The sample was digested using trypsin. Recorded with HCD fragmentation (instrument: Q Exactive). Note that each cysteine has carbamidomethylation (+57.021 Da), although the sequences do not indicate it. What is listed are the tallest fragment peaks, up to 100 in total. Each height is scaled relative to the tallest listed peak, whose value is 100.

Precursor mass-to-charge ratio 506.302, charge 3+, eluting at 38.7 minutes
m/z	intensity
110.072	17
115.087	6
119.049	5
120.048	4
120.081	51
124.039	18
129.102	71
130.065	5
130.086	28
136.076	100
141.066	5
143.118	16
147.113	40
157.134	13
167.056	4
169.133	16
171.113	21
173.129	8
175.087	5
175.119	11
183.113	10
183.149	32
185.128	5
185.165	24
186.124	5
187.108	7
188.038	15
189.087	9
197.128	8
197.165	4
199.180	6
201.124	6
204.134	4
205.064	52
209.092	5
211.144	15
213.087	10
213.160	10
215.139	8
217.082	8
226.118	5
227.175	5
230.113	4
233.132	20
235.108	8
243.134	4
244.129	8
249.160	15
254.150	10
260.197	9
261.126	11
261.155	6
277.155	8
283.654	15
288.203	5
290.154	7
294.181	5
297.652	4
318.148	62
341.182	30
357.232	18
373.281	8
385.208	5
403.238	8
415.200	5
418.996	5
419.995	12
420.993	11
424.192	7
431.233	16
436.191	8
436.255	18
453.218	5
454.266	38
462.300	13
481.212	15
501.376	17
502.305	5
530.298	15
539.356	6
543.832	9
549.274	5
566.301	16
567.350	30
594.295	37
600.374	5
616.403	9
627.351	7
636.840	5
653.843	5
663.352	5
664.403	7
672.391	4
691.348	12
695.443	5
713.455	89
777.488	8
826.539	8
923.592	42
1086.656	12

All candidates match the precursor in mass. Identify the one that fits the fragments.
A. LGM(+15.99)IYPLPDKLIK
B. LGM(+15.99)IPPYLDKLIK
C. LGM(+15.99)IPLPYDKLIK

Option: A; peptide: LGM(+15.99)IYPLPDKLIK. How many b and y ions match? 18 for A, 11 for B and 11 for C.

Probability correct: 99%
Labelled peaks: 147.11 y1 | 260.20 y2 | 373.28 y3 | 501.38 y4 | 616.40 y5 | 713.46 y6 | 357.23 y6++ | 826.54 y7 | 923.59 y8 | 462.30 y8++ | 1086.66 y9 | 543.83 y9++ | 600.37 y10++ | 171.11 b2 | 318.15 b3 | 431.23 b4 | 594.30 b5 | 691.35 b6 | 129.10 y1-H2O | 130.09 y1-NH3 | 695.44 y6-H2O | 254.15 b3-CH4SO | 530.30 b5-CH4SO | 627.35 b6-CH4SO | 143.12 a2 | 290.15 a3 | 403.24 a4 | 566.30 a5 | 663.35 a6 | 341.18 int. PDK | 424.19 int. M(+15.99)IY | 454.27 int. LPDK | 481.21 int. GM(+15.99)IY | 567.35 int. PDKLI | 664.40 int. PLPDKL | 136.08 Imm-Y